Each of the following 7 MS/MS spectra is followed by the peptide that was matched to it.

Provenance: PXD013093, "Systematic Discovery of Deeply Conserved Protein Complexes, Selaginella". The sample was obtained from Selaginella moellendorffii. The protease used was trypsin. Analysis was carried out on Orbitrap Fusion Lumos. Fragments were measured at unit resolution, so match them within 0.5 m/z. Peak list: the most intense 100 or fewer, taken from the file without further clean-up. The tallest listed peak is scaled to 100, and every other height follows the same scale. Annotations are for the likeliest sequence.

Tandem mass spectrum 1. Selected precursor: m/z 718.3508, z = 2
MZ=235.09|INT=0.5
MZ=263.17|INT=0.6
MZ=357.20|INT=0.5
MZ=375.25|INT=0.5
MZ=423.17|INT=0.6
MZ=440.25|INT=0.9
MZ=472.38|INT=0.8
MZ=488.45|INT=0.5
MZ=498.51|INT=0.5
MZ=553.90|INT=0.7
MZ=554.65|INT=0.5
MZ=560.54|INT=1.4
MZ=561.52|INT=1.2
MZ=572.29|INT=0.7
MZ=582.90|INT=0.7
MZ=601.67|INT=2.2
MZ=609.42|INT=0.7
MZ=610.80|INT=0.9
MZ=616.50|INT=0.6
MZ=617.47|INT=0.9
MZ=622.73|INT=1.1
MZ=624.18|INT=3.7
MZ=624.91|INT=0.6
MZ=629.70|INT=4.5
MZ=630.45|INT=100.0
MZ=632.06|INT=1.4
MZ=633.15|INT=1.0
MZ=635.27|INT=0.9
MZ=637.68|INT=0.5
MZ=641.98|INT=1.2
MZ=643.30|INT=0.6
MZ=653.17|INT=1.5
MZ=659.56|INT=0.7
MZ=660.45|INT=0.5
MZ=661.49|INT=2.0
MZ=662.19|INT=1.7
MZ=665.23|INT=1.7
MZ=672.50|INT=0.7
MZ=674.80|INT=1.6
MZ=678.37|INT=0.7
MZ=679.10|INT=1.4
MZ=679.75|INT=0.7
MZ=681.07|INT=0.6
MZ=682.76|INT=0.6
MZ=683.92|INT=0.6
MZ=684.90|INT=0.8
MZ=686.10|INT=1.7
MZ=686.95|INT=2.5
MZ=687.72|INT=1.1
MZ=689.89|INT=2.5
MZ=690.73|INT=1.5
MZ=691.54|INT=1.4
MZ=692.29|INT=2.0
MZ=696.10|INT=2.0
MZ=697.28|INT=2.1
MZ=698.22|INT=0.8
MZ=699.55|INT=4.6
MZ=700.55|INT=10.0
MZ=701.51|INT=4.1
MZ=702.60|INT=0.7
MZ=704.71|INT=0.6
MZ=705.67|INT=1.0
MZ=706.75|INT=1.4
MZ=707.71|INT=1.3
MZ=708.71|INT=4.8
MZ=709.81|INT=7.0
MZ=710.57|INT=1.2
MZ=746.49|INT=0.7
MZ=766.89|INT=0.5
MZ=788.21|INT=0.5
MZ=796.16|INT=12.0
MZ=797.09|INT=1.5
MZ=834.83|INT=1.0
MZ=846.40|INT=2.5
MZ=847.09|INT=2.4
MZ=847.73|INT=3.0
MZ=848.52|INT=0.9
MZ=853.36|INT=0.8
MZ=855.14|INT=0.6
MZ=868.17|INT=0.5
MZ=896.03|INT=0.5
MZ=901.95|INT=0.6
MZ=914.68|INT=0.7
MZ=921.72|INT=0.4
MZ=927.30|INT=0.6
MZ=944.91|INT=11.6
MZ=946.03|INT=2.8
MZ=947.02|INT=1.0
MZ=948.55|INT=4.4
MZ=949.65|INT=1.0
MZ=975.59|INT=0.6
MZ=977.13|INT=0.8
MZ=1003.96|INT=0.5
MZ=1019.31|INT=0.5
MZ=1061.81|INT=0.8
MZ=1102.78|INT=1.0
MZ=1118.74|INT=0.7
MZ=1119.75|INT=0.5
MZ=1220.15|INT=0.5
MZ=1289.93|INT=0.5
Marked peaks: 948.55 (y8); 949.65 (y8 iso1)
Putative IDs:
1. DTTGLTTENNELK (highly likely)
Modified residues: none
Cleavages seen: 1 of 12
Order taken from the database: D1-L5, T6-K13

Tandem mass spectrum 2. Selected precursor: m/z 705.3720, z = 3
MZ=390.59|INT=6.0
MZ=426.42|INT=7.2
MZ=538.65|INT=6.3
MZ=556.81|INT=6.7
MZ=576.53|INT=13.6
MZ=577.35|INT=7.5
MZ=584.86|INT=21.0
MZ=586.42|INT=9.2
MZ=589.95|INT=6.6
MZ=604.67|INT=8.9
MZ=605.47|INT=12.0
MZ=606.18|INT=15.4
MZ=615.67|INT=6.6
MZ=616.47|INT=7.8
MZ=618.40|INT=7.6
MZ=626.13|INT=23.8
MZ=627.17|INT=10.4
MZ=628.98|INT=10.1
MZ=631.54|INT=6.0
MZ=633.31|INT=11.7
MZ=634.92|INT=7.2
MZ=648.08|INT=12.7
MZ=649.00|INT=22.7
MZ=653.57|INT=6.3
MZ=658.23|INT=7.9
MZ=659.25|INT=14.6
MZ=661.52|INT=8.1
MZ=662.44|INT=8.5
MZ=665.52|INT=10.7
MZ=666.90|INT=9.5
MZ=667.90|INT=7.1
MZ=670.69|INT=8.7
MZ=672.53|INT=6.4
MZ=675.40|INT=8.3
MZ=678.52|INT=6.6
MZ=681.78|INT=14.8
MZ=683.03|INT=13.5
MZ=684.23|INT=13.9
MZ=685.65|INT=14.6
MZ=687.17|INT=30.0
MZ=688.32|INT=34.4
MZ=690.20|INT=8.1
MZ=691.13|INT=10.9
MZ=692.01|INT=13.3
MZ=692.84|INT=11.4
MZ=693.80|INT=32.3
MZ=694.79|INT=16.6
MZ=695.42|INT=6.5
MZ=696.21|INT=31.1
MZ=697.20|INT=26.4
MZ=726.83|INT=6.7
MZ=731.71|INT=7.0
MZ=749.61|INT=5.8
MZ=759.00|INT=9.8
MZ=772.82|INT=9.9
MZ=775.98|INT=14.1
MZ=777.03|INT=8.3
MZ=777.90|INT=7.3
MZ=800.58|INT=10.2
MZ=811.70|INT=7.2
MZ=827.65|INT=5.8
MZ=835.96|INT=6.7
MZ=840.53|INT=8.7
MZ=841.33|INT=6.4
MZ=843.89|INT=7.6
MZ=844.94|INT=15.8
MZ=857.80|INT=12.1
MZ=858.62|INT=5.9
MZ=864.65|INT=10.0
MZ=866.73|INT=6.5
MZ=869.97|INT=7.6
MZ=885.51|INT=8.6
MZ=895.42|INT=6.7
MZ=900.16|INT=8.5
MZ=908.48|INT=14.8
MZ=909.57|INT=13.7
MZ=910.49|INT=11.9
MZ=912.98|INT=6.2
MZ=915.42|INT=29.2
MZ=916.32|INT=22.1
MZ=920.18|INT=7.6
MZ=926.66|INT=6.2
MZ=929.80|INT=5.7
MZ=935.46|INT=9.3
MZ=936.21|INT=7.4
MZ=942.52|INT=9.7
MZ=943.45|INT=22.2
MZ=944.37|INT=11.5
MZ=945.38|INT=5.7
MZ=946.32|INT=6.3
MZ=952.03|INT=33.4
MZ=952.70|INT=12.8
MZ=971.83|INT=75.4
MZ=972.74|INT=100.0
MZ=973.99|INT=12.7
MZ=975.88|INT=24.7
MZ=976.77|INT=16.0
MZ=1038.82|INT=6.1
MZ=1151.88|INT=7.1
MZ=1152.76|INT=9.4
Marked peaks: 576.53 (b11^2); 605.47 (y6); 626.13 (b12^2); 662.44 (y7); 688.32 (y14^2)
Putative IDs:
1. IVSPNEVAVELVDSGGSQSVK (highly likely)
Modified residues: none
Cleavages seen: 5 of 20
Organism: Selaginella moellendorffii
Order taken from the database: I1-V7, A8-L11, D13-S14, G16-K21

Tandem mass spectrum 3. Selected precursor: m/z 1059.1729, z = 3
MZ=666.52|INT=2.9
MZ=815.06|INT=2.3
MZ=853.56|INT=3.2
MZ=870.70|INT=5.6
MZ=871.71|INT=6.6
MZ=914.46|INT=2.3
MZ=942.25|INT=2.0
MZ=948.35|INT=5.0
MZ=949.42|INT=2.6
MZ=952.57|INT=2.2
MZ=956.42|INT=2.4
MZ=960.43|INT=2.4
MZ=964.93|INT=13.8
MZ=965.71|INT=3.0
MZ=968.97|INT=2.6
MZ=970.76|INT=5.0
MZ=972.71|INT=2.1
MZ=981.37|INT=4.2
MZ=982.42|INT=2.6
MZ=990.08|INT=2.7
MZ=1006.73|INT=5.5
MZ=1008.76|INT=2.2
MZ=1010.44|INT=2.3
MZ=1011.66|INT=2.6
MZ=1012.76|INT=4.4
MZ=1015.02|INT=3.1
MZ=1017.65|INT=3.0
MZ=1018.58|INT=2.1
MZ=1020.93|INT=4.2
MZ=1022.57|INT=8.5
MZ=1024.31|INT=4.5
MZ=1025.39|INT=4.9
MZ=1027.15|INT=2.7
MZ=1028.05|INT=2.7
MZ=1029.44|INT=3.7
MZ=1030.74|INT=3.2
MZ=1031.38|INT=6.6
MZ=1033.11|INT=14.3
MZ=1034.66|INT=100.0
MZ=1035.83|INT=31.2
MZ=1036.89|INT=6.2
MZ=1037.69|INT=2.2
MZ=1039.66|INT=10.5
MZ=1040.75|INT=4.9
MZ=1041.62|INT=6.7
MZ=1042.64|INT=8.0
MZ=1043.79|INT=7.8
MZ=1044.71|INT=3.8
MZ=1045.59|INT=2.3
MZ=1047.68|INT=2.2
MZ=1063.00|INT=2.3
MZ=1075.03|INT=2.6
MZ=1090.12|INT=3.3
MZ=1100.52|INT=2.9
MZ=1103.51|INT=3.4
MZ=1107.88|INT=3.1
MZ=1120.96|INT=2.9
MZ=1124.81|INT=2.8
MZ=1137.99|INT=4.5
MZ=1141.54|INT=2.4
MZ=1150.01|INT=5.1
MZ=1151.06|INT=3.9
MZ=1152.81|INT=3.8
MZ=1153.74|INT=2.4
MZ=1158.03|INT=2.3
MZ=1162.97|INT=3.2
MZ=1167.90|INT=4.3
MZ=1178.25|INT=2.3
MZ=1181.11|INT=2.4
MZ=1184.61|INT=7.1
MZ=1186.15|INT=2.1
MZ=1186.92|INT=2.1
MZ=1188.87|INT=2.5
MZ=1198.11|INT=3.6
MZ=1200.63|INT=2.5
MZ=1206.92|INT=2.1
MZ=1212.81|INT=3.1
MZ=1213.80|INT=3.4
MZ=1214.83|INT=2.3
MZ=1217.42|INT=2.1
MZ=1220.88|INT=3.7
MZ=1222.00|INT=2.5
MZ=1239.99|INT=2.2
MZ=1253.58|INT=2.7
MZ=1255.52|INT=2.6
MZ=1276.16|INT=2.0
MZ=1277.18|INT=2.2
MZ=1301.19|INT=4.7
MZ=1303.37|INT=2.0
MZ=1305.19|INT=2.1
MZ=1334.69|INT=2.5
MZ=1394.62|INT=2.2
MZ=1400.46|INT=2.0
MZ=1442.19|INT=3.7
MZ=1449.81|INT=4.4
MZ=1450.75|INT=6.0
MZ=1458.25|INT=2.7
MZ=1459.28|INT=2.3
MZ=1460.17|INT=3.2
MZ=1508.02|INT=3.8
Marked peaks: 1022.57 (y9-17); 1033.11 (y17^2); 1039.66 (y9); 1040.75 (y9 iso1)
Putative IDs:
1. KIEEAVEQAIQWLDQNQLGEADEFEDK (almost certain)
Modified residues: none
Cleavages seen: 2 of 26
Order taken from the database: K1-I10, Q11-L18, G19-K27

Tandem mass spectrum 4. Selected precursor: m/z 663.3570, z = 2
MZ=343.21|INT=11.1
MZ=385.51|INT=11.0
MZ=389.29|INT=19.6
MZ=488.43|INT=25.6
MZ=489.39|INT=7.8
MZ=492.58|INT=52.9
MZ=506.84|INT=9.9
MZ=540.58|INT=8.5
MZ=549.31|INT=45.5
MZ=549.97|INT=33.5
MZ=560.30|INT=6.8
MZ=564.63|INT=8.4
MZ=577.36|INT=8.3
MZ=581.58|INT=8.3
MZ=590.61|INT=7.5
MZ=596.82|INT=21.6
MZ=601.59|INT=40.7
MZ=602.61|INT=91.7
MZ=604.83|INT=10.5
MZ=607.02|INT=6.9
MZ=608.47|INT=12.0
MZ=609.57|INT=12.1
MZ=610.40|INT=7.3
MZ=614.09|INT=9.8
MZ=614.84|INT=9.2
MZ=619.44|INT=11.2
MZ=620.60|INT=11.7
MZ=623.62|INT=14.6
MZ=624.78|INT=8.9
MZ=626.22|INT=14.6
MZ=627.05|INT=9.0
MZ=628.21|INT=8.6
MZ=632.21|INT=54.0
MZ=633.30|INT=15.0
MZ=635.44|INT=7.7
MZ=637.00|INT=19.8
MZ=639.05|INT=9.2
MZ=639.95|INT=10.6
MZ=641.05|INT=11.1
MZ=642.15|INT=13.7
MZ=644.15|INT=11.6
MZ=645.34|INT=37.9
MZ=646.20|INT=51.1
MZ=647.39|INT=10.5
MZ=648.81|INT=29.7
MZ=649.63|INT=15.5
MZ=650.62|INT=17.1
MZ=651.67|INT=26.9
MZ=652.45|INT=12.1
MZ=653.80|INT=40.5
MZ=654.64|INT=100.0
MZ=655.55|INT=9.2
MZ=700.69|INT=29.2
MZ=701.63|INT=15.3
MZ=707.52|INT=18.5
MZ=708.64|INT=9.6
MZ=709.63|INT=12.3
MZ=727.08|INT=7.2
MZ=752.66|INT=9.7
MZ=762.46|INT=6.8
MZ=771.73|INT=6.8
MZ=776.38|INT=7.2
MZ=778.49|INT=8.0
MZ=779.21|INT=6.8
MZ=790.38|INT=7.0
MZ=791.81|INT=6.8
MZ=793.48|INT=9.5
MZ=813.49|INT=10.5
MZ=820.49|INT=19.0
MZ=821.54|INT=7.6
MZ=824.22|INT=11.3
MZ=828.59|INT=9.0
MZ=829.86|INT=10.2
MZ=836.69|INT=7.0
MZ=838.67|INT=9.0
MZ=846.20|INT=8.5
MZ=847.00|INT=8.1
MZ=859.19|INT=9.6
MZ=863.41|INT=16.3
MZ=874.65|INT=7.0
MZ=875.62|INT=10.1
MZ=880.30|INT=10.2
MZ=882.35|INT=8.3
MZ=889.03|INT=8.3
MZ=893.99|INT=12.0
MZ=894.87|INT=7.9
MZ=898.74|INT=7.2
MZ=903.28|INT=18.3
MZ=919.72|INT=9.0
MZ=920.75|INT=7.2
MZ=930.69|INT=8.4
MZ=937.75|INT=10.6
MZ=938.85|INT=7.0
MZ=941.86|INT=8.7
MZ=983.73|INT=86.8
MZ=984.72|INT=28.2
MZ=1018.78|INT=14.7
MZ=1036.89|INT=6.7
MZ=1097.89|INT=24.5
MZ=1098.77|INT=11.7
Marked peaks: 343.21 (b3); 389.29 (y3); 488.43 (y4); 489.39 (y4 iso1); 492.58 (y9^2); 549.31 (y10^2); 601.59 (y5); 608.47 (b6-18); 654.64 (precursor-18^2); 700.69 (y6); 701.63 (y6 iso1); 707.52 (b7-18); 708.64 (b7-18 iso1); 838.67 (b8); 919.72 (b9-18); 937.75 (b9); 938.85 (b9 iso1); 983.73 (y9); 984.72 (y9 iso1); 1018.78 (b10-18); 1036.89 (b10); 1097.89 (y10); 1098.77 (y10 iso1)
Putative IDs:
1. EVNPGEVIVVDR (almost certain)
Modified residues: none
Cleavages seen: 7 of 11
Order taken from the database: E1-V2, P4-E6, D11-R12

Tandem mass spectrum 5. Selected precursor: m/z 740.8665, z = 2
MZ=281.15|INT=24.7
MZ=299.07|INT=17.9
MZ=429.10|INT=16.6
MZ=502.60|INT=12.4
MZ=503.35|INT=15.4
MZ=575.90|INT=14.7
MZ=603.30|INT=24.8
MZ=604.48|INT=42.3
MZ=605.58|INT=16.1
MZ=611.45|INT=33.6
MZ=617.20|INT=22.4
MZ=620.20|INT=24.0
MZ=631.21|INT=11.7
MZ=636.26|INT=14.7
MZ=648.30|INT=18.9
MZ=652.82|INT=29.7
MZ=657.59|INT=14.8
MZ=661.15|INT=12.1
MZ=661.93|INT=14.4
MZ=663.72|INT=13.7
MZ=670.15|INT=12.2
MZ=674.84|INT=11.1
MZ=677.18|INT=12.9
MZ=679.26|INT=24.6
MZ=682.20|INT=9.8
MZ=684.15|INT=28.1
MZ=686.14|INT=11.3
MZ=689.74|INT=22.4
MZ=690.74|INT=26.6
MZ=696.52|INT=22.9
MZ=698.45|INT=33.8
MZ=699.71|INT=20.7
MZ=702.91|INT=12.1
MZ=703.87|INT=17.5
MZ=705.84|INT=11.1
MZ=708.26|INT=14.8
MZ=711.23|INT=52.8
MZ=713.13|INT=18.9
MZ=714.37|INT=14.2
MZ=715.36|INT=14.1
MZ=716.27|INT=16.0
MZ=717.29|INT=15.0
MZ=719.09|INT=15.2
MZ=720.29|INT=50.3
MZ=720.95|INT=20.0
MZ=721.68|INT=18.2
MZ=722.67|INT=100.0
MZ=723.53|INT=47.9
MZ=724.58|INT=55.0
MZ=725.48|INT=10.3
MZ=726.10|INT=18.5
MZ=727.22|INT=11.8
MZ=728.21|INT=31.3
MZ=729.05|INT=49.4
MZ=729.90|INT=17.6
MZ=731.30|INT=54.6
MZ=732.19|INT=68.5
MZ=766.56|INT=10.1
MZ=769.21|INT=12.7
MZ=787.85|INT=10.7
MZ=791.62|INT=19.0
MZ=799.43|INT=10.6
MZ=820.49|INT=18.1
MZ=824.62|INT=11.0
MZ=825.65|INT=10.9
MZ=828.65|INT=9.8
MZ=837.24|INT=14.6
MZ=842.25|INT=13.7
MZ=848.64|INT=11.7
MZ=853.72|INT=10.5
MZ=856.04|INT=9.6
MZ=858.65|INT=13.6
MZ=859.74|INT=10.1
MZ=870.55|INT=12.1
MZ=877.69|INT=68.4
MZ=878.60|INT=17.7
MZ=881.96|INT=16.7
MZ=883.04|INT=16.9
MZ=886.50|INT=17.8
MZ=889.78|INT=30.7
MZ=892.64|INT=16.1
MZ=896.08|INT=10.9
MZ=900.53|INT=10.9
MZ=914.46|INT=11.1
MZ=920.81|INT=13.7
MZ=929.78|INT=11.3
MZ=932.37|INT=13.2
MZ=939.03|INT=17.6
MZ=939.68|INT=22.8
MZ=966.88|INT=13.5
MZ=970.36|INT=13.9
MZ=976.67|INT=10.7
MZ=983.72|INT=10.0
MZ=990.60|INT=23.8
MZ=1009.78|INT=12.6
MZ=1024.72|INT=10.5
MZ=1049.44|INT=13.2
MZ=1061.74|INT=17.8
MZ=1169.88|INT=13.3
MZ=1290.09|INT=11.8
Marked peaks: 604.48 (b5); 605.58 (b5 iso1); 732.19 (precursor-18^2); 820.49 (y7); 877.69 (y8); 878.60 (y8 iso1); 976.67 (b9); 990.60 (y9); 1061.74 (y10)
Putative IDs:
1. YQQAIGMALDSQR (highly likely)
Modified residues: none
Cleavages seen: 5 of 12
Order taken from the database: Y1-Q3, M7-L9, D10-R13

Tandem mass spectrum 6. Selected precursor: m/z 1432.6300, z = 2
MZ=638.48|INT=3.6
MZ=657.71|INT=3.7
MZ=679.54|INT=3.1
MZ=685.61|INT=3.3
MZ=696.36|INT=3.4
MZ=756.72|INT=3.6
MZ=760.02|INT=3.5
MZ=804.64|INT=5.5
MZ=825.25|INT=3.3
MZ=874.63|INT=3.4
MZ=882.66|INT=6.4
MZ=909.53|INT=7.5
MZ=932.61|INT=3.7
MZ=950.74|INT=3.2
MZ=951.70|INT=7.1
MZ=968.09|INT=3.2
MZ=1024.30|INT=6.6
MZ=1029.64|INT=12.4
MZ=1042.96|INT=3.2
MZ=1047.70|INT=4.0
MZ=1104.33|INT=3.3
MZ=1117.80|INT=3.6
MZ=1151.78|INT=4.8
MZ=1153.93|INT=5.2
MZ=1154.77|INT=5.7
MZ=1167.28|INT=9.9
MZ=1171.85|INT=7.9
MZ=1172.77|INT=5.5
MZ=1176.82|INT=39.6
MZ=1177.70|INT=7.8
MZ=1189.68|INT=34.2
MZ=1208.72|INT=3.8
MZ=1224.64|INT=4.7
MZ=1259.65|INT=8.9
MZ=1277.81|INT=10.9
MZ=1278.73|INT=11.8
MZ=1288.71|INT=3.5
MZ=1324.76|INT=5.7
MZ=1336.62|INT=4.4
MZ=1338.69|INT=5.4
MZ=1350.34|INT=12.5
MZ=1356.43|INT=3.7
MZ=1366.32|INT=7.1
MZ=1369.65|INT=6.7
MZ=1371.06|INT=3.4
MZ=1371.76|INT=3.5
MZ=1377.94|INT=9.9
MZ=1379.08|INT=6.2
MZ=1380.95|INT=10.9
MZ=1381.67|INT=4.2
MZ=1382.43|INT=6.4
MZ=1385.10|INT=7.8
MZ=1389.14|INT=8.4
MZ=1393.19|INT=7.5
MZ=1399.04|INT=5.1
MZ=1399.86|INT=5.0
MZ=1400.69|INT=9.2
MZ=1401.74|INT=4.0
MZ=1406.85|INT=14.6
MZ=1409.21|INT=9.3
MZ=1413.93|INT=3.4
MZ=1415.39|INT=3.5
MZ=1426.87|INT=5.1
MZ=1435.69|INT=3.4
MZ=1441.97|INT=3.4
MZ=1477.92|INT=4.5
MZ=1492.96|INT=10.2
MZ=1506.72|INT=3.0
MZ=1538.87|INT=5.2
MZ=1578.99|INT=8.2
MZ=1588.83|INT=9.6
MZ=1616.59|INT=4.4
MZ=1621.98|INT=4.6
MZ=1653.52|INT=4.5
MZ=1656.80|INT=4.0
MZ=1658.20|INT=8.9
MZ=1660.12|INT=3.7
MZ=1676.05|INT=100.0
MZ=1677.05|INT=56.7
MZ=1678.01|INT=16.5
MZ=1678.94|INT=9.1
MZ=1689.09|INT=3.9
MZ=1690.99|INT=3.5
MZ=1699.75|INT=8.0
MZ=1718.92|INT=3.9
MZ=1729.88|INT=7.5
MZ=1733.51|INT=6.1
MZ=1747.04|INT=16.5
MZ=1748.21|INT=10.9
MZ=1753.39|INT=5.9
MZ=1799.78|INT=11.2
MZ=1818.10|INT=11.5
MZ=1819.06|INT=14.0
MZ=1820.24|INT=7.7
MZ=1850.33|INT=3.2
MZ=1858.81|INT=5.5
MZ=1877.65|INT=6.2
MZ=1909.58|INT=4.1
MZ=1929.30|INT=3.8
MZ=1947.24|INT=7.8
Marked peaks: 804.64 (y7-17); 932.61 (y8-18); 950.74 (y8); 1029.64 (b10-18); 1047.70 (b10); 1171.85 (b12-18); 1172.77 (b12-18 iso1); 1176.82 (y10); 1177.70 (y10 iso1); 1189.68 (b12); 1259.65 (y11-18); 1277.81 (y11); 1406.85 (y12); 1477.92 (y13); 1578.99 (y14); 1676.05 (y15); 1677.05 (y15 iso1); 1689.09 (b17); 1729.88 (y16-17); 1747.04 (y16); 1748.21 (y16 iso1); 1818.10 (y17); 1819.06 (y17 iso1)
Putative IDs:
1. EDTGVETSVEAAPTAETPEETGEETER (highly likely)
Modified residues: none
Cleavages seen: 9 of 26
Organism: Selaginella moellendorffii
Order taken from the database: E1-E10, P18-E19, E20-R27

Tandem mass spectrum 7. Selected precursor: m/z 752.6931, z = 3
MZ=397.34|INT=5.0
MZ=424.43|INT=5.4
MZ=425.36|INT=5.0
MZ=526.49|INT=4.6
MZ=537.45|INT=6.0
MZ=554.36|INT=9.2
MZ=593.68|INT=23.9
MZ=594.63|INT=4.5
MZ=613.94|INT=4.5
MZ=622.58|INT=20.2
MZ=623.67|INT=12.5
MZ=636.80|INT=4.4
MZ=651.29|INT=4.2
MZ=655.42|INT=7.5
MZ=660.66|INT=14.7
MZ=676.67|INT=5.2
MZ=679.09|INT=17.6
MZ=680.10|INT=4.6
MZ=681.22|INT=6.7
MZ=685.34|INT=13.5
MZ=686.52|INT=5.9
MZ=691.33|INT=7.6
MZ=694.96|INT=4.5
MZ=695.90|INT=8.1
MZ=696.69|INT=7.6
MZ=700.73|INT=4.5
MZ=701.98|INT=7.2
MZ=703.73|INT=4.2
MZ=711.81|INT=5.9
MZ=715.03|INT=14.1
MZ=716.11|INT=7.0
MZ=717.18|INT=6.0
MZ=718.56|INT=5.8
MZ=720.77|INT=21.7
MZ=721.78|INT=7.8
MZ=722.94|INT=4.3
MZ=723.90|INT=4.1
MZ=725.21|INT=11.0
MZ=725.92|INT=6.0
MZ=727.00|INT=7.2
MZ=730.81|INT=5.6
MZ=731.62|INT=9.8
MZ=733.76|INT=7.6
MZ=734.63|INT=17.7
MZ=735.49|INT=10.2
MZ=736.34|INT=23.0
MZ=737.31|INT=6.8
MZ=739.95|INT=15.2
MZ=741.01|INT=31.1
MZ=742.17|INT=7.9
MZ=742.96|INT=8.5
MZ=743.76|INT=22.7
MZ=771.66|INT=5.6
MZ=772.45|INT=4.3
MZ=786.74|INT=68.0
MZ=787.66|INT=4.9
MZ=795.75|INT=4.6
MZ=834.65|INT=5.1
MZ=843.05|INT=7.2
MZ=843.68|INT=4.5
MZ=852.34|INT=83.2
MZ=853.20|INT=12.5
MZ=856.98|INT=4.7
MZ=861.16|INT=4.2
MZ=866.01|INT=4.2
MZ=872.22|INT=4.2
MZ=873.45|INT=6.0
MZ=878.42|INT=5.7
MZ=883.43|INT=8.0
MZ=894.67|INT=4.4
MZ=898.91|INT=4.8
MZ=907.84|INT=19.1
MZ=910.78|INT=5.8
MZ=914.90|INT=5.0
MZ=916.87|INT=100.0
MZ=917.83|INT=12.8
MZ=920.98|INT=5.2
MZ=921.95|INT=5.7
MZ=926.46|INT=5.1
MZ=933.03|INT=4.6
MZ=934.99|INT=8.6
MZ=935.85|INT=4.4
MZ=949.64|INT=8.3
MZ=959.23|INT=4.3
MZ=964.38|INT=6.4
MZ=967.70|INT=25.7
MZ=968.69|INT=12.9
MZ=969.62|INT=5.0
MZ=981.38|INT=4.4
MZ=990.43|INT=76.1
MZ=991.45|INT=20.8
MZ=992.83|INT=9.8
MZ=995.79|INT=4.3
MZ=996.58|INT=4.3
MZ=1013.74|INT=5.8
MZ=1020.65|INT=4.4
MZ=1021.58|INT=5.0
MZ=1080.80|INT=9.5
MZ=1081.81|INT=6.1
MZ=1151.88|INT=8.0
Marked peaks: 622.58 (y10^2); 660.66 (y16^3); 679.09 (y11^2); 685.34 (b6); 686.52 (b6 iso1); 715.03 (y17^3); 736.34 (y12^2); 786.74 (y13^2); 852.34 (y14^2); 883.43 (b8-17); 916.87 (y15^2); 990.43 (y16^2)
Putative IDs:
1. GGYFEMTNIHPQTVEELYK (almost certain)
Modified residues: none
Cleavages seen: 8 of 18
Organism: Selaginella moellendorffii
Order taken from the database: H10-K19